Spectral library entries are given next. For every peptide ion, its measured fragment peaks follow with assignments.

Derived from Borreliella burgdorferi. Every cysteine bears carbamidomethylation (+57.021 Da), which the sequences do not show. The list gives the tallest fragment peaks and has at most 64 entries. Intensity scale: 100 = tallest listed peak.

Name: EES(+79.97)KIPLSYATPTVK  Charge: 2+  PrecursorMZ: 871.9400
102.06|21 a1, 120.08|52,
129.07|14, 129.10|74 y1-H2O,
130.09|17 y1-NH3, 136.08|30 immonium Y,
147.11|28 y1, 169.10|14,
174.06|12, 175.12|16,
183.15|29, 185.16|100,
187.14|26, 197.13|16,
201.12|25, 204.76|13,
211.14|14, 213.16|53,
215.14|32, 228.13|19,
229.09|12, 229.12|17,
231.10|16 a2, 240.13|13,
243.13|37, 246.18|15 y2,
249.12|13, 258.14|16,
259.09|31 b2, 298.18|14 internal PLS,
312.15|17, 342.20|12,
353.22|17, 358.16|19,
372.18|18, 386.07|14,
425.72|14, 426.27|12 y4-H2O,
444.28|65 y4, 471.24|15,
545.33|18 y5, 547.28|17,
598.36|19, 605.31|69,
637.34|14, 638.16|14,
660.36|39, 699.77|16,
700.82|13, 711.45|23,
740.81|16, 769.02|15,
798.49|36, 800.89|18,
827.49|14, 866.46|35 y8,
911.57|15, 938.47|15,
965.39|14, 979.54|13 y9,
1050.55|23, 1075.59|34,
1076.60|92 y10, 1189.69|18 y11
Certainty: 99%